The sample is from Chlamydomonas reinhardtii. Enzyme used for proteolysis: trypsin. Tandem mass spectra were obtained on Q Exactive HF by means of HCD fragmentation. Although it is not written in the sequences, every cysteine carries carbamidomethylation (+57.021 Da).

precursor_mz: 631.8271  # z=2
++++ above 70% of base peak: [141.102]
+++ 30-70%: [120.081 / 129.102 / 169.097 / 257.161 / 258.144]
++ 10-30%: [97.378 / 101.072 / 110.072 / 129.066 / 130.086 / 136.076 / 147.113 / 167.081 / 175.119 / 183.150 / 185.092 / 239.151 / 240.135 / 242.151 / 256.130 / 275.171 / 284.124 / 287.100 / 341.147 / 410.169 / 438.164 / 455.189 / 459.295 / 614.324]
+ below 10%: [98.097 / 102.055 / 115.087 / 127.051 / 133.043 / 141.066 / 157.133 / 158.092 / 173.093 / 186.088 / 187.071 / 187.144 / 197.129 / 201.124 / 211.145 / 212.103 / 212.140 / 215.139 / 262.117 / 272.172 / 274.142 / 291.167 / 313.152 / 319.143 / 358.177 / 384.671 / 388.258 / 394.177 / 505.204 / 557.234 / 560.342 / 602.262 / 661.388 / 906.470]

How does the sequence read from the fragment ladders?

With m/z 631.8271 and charge 2+, the precursor has a neutral mass of 1261.640 Da.

From the C-terminus, the y series, with water plus one proton (19.018) as its origin:
y1 147.113: +128.095 = K
y2 275.171: +128.058 = Q
y3 388.258: +113.087 = L/I
y4 459.295: +71.037 = A
y5 560.342: +101.047 = T
y6 661.388: +101.046 = T
End of the y ladder to MH+: 601.26 = a gap that this step does not resolve

Reading from the N-terminal end, the b series starts at a proton (1.007):
b2 169.097: +168.090 = a mass that would fit A + P
b3 284.124: +115.027 = D
b4 341.147: +57.023 = G
b5 455.189: +114.042 = N
b6 602.262: +147.073 = F

Result: [168.090 Da]DGNFTTALQK, incomplete where a mass is shown. Read L as L or I.

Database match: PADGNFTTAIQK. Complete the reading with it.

168.090 Da is PA, whose residues add up to 168.090.
Its calculated mass is 1261.630 Da, and the precursor gives 1261.640.

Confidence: high
Peak assignments: 101.072 (imm. Q) | 120.081 (imm. F) | 129.102 (y1-H2O) | 130.086 (y1-NH3) | 141.102 (a2) | 147.113 (y1) | 169.097 (b2) | 173.093 (TA internal) | 187.071 (AD internal) | 242.151 (IQ internal) | 256.130 (a3) | 257.161 (y2-H2O) | 258.144 (y2-NH3) | 262.117 (NF internal) | 274.142 (TTA internal) | 275.171 (y2) | 284.124 (b3) | 287.100 (DGN internal) | 313.152 (a4) | 319.143 (GNF internal) | 341.147 (b4) | 388.258 (y3) | 438.164 (b5-NH3) | 455.189 (b5) | 459.295 (y4) | 560.342 (y5) | 602.262 (b6) | 661.388 (y6)